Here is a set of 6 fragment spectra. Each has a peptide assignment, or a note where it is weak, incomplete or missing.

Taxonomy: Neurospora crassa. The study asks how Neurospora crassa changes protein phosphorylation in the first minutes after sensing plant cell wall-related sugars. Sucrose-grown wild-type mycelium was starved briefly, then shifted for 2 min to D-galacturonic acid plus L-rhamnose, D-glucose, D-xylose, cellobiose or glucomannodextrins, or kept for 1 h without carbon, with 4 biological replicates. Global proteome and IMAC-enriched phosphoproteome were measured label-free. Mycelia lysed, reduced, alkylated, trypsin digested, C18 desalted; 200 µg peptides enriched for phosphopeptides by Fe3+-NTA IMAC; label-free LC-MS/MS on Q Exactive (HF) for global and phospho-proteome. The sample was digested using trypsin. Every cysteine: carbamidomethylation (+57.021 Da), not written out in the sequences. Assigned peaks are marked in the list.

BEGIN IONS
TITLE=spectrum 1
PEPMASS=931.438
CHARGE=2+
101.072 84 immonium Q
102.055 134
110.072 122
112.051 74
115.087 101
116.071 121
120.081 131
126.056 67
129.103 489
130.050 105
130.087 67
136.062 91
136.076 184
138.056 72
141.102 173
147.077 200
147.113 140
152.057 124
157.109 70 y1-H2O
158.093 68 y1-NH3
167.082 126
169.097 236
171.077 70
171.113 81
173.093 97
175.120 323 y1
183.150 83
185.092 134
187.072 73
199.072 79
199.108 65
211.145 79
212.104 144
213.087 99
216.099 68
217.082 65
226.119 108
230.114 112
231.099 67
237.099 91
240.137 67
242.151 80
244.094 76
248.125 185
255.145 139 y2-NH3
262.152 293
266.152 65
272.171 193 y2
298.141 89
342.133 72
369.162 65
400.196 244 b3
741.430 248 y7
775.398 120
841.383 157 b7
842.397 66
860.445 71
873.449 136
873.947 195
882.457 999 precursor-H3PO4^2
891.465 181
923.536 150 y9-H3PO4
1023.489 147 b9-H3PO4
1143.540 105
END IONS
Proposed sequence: RQDQTPDIS(ph)PSTALPR
Reliability: 0.90
Next best: none found
Calculated mass: 1860.8731 Da
Source protein: Phospholipid metabolism enzyme regulator (NCU08961, V5IMV5)
Taxon: Neurospora crassa
Observed mass: 1860.861 Da

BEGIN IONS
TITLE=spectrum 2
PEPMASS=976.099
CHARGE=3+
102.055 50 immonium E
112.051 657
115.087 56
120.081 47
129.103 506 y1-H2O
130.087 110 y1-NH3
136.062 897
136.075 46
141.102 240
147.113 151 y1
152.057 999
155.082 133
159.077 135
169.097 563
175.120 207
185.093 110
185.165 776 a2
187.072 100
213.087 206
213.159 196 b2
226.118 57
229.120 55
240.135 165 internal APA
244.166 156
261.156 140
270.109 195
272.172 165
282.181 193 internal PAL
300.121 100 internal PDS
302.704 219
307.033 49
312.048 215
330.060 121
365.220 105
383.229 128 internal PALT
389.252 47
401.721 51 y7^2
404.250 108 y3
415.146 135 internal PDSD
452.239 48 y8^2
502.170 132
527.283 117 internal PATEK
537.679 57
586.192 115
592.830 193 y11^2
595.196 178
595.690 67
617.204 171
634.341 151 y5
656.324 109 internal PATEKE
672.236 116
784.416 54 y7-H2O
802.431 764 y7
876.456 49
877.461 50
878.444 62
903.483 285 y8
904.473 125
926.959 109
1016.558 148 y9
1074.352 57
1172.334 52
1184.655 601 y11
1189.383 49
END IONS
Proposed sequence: LVPDSDS(ph)DSDSDADATAPALTPATEKEK
Reliability: 0.20
Next best: LVPDS(ph)DSDSDSDADATAPALTPATEKEK, 0.20; LVPDSDSDSDSDADAT(ph)APALTPATEKEK, 0.20; LVPDSDSDS(ph)DSDADATAPALTPATEKEK, 0.15
Localization is not certain.
Observed mass: 2925.275 Da

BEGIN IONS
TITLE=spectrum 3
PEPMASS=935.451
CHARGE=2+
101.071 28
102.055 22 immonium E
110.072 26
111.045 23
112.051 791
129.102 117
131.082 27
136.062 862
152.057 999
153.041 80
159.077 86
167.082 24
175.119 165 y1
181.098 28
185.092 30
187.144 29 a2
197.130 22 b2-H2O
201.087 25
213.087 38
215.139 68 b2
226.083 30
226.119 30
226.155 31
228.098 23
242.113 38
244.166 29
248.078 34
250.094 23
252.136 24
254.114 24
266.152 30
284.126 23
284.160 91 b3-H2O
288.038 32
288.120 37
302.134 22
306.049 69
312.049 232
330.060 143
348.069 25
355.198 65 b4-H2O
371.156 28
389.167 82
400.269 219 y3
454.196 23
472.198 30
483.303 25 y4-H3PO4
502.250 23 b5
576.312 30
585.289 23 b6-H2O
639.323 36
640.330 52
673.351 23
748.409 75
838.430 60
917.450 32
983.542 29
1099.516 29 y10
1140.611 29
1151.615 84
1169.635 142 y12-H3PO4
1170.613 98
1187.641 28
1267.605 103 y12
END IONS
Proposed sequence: LTSAETPAGSTSVST(ph)PKR
Reliability: 0.70
Next best: LTSAETPAGSTS(ph)VSTPKR, 0.05; LTSAETPAGSTSVS(ph)TPKR, 0.05
Localization is not certain.
Source protein: Protein kinase (stk-26, Q1K7L4)
Taxon: Neurospora crassa
Observed mass: 1868.887 Da

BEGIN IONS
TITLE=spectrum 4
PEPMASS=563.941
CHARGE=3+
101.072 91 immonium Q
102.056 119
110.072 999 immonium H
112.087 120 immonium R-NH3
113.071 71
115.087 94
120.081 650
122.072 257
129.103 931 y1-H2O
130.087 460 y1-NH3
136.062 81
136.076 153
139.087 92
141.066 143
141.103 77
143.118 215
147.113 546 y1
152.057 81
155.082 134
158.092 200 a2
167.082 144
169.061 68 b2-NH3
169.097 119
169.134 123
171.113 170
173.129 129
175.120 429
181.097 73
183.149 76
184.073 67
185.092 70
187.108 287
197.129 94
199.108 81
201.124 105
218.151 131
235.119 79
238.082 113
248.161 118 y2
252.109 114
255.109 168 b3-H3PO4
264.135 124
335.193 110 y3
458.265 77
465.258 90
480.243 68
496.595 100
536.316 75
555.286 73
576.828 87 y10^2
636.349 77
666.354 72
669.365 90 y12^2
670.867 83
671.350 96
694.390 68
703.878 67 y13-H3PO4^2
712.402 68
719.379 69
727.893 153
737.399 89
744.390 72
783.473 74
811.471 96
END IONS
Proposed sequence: NAS(ph)GQHRPNLSISTK
Reliability: 0.90
Next best: none found
Calculated mass: 1688.7995 Da
Source protein: non-specific serine/threonine protein kinase (cdc15, Q1K7U1)
Taxon: Neurospora crassa
Observed mass: 1688.801 Da

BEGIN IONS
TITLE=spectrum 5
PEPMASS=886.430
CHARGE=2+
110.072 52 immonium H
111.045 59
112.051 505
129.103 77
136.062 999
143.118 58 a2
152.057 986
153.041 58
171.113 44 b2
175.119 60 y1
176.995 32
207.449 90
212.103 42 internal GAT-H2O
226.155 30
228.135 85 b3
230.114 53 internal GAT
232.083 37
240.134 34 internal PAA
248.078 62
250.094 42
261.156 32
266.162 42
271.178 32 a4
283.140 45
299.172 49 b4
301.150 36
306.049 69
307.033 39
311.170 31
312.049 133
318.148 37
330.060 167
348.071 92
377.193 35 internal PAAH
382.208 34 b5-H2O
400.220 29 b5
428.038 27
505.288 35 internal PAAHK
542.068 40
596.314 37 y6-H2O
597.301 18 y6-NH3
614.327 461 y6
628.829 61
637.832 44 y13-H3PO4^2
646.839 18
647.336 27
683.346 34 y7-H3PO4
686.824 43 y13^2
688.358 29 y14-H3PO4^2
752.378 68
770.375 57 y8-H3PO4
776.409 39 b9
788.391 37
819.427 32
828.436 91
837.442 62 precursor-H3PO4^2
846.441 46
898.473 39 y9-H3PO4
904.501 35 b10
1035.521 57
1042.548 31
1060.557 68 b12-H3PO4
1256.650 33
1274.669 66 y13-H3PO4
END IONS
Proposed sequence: AVGATPAAHKSS(ph)PPSASR
Reliability: 0.95
Next best: none found
Calculated mass: 1770.8414 Da
Source protein: Uncharacterized protein (NCU00420, U9WH02)
Taxon: Neurospora crassa
Observed mass: 1770.845 Da

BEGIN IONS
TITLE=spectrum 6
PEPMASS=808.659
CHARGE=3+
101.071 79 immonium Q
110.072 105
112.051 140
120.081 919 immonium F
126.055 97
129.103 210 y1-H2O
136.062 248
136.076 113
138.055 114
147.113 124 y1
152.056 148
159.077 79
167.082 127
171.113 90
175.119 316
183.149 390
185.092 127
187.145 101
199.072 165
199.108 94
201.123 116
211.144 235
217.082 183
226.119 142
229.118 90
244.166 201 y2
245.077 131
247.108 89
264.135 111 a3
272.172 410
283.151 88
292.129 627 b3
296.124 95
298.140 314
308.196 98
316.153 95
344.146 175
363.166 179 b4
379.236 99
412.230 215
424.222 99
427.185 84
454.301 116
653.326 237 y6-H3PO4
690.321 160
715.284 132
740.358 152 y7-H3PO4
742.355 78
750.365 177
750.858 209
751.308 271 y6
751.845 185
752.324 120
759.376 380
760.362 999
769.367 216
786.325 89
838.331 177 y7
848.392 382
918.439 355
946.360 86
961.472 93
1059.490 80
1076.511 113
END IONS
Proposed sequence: SGFAPSESAQDASS(ph)ALSPDQS(ph)PK
Reliability: 0.35
Next best: SGFAPSESAQDAS(ph)SALSPDQS(ph)PK, 0.25; SGFAPS(ph)ESAQDASSALSPDQS(ph)PK, 0.15; SGFAPSES(ph)AQDASSALSPDQS(ph)PK, 0.10
Localization is not certain.
Source protein: Transmembrane protein (NCU03263, Q7SEG5)
Taxon: Neurospora crassa
Observed mass: 2422.955 Da